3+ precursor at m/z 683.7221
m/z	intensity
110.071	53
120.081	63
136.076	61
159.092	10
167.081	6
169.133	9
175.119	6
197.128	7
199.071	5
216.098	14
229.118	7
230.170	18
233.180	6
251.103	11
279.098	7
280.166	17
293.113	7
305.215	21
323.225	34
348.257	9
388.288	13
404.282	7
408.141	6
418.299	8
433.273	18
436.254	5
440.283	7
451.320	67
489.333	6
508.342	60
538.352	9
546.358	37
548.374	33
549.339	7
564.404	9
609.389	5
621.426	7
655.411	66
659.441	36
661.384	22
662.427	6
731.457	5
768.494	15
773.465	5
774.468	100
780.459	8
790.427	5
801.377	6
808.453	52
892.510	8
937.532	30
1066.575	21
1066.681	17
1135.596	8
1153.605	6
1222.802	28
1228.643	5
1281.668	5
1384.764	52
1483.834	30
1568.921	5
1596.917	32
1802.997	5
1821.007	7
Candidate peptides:
* [TMTpro]-QLIDYESQLFGK[TMTpro] - 0.99
Precursor error: +0.3 ppm | Explained intensity: 53% | Bond coverage: 11 of 11 | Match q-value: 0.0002
Fragment annotation:
m/z 451.32: y1
m/z 508.34: y2
m/z 655.41: y3
m/z 768.49: y4
m/z 433.27: b1
m/z 546.36: b2
m/z 659.44: b3
m/z 774.47: b4
m/z 937.53: b5
m/z 1066.58: b6
m/z 1153.61: b7
m/z 1281.67: b8
m/z 1135.60: b7-H2O
m/z 216.10: int. SQ
m/z 229.12: int. ID
m/z 251.10: int. DY-CO
m/z 279.10: int. DY
m/z 293.11: int. YE
m/z 408.14: int. DYE
m/z 120.08: Imm-F
m/z 136.08: Imm-Y
m/z 305.22: tag ion

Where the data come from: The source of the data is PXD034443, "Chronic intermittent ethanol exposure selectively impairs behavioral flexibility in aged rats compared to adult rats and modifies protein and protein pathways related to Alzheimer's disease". The sample was obtained from Rattus norvegicus. Experimental condition: material: hippocampus; time: young adult (8 weeks old at start); tmt mix: ethanol gavage and water gavage rats; fraction: 6. Protease used: trypsin. MS instrument: Q Exactive HF.